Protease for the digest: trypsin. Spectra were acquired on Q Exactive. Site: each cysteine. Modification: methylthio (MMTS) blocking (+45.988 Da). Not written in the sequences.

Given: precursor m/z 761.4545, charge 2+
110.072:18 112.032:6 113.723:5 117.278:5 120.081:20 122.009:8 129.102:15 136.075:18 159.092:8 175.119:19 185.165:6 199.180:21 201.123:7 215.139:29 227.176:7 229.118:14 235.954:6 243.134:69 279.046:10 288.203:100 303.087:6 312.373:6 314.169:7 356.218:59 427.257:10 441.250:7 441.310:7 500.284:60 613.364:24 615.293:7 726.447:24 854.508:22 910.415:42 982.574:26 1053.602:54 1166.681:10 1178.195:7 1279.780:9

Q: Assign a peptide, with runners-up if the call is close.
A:
1) LELIAQQIIPDIR (almost certain, 99%)

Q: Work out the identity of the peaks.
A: {"y(1)": 175.119, "int(LI-CO)": 199.180, "int(DI-CO)": 201.123, "a(2)": 215.139, "int(LI)": 227.176, "int(DI)": 229.118, "b(2)": 243.134, "y(2)": 288.203, "b(3)": 356.218, "int(ELIA)": 427.257, "y(4)": 500.284, "y(5)": 613.364, "y(6)": 726.447, "y(7)": 854.508, "y(8)": 982.574, "y(9)": 1053.602, "y(10)": 1166.681, "y(11)": 1279.780}

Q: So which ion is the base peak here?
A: The annotation at m/z 288.203 is y(2), which stands for the last 2 residues (IR), charge 1+.

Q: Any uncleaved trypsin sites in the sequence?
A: Missed sites: 0.

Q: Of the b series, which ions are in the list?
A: b2 and b3.